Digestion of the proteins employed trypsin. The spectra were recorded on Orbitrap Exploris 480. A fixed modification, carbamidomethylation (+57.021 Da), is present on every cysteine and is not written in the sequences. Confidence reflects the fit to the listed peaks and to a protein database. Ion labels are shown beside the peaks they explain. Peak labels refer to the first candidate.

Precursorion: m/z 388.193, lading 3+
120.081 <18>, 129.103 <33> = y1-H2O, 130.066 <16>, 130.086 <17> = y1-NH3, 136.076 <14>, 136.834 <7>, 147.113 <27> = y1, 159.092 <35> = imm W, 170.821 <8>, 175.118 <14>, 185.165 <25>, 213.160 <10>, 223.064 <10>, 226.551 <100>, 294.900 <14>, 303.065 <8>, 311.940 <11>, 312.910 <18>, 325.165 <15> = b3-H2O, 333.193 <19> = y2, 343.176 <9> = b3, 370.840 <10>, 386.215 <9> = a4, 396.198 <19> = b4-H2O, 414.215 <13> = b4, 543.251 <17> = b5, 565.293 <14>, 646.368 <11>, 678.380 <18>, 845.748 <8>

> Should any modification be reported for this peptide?
Negative.

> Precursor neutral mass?
Take the m/z, subtract 1.00728, multiply what remains by 3, and you get 1161.557 Da.

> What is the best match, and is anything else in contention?
ERGAETWWK, 99%

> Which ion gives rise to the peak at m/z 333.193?
The peak at m/z 333.193 is assigned to y2, which represents the last 2 residues (WK), charge 1+.